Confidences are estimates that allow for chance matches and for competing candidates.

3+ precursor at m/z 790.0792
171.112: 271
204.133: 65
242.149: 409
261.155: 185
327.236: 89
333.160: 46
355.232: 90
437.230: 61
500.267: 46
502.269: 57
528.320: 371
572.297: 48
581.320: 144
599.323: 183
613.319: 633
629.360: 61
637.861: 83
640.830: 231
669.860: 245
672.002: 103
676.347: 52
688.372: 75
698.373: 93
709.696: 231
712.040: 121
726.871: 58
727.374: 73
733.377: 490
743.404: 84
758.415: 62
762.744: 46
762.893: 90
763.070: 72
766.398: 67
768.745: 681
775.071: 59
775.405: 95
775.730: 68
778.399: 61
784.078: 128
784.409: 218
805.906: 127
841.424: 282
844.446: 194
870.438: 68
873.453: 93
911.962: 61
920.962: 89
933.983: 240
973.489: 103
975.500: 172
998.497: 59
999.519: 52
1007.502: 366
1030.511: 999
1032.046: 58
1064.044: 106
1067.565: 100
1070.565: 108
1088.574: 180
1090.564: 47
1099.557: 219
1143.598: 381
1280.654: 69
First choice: AVAIM(ox)K(cam)ASATAHIGETNTPGLGGK
Conf.: 90%
Molecular formula: C100H170N30O34S
Assigned peaks: 204.13 = y2 | 261.16 = y3 | 629.36 = y7 | 743.40 = y8 | 844.45 = y9 | 973.49 = y10 | 1030.51 = y11 | 1143.60 = y12 | 572.30 = y12^2 | 1280.65 = y13 | 640.83 = y13^2 | 676.35 = y14^2 | 726.87 = y15^2 | 805.91 = y17^2 | 841.42 = y18^2 | 933.98 = y19^2 | 1007.50 = y20^2 | 1064.04 = y21^2 | 709.70 = y21^3 | 1099.56 = y22^2 | 733.38 = y22^3 | 766.40 = y23^3 | 171.11 = b2 | 242.15 = b3 | 355.23 = b4 | 502.27 = b5 | 758.42 = b7 | 1088.57 = b11 | 613.32 = b12^2 | 669.86 = b13^2 | 698.37 = b14^2 | 762.89 = b15^2 | 870.44 = b17^2 | 920.96 = b18^2 | 975.50 = y20-CH4SO^2 | 998.50 = y20-H2O^2 | 1032.05 = y21-CH4SO^2 | 1067.57 = y22-CH4SO^2 | 1090.56 = y22-H2O^2 | 999.52 = b10-H2O | 500.27 = b10-H2O^2 | 1070.57 = b11-H2O | 911.96 = b18-H2O^2 | 327.24 = a4 | 768.75 = precursor-CH4SO^3 | 784.08 = precursor-H2O^3 | 784.41 = precursor-NH3^3 | 333.16 = int M(ox)K(cam) | 727.37 = y15^2 iso1

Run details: Sample conditions: organism: Synechococcus; treatment: cyanophage infection. Enzyme: trypsin. Data were collected with HCD fragmentation on Q Exactive.